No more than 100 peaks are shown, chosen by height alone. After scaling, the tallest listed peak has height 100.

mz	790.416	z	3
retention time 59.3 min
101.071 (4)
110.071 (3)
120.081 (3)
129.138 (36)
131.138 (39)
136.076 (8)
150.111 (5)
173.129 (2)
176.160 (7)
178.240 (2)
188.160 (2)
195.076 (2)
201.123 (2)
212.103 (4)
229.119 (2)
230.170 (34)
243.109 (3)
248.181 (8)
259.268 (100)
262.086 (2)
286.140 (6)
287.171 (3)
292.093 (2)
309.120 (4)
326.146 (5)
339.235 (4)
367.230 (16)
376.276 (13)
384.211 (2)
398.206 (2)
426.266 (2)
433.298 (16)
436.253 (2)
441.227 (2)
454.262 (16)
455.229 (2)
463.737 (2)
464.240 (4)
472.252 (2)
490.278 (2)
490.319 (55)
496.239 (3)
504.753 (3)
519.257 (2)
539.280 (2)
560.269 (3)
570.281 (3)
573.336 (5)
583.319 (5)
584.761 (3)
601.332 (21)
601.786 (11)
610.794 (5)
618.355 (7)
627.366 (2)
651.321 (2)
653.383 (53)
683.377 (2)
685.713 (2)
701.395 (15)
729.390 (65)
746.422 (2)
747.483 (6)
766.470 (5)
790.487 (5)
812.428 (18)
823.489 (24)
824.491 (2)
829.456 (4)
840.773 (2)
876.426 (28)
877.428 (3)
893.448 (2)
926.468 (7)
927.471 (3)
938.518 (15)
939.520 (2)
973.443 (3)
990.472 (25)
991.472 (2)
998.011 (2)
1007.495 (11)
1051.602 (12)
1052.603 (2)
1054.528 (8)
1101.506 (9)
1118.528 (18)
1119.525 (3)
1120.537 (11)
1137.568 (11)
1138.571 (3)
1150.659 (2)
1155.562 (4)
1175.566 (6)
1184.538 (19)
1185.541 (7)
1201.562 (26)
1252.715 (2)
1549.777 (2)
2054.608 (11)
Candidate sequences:
1. [TMT6plex]-HSFQM[Oxidation]NQTVLDGLYGGK[TMT6plex]: confident, 99%
Modifications: a TMT 6/10/11-plex tag on the N-terminus, oxidation on M5 and a TMT 6/10/11-plex tag on K17; Formula: C99[13C]8H167N25[15N]2O31S; Calculated mass: 2368.2251 Da; Explained intensity: 67%; Bond coverage: 16 of 16; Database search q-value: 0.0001; From protein: 3-methyl-2-oxobutanoate hydroxymethyltransferase (panB, P52996); Position in protein: 261-277; Precursor neutral mass: 2368.226 Da
Peaks accounted for: 729.390 -> b4, 490.319 -> y3, 653.383 -> y4, 131.138 -> tag reporter, 129.138 -> tag reporter, 230.170 -> tag ion, 876.426 -> b5, 1201.562 -> b8-H2O, 990.472 -> b6, 823.489 -> y6, 601.332 -> b3, 812.428 -> b5-CH4SO, 1118.528 -> b7, 367.230 -> b1, 454.262 -> b2, 433.298 -> y2, 938.518 -> y7, 701.395 -> a4, 376.276 -> y1, 1051.602 -> y8, 1101.506 -> b7-NH3, 1054.528 -> b7-CH4SO, 136.076 -> immonium Y, 926.468 -> b6-CH4SO, 286.140 -> internal LDG, 583.319 -> b3-H2O, 766.470 -> y5, 573.336 -> a3, 339.235 -> a1, 101.071 -> immonium Q, 973.443 -> b6-NH3, 877.428 -> b5 M+1, 120.081 -> immonium F, 927.471 -> b6-CH4SO M+1, 110.071 -> immonium H, 243.109 -> internal NQ, 1119.525 -> b7 M+1, 262.086 -> internal M[Oxidation]N, 436.253 -> b2-H2O, 939.520 -> y7 M+1, 991.472 -> b6 M+1, 824.491 -> y6 M+1, 201.123 -> internal TV, 426.266 -> a2, 1150.659 -> y9, 229.119 -> internal LD, 1052.603 -> y8 M+1, 173.129 -> internal TV-CO

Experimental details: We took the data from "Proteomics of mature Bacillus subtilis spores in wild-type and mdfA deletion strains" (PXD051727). Sample organism: Bacillus subtilis PY79. Recorded for this sample: strain: PY79; material: mature spores; extract: high pH reversed-phase peptide fraction; fraction: 5. enzyme=trypsin. Acquisition instrument: Orbitrap Fusion.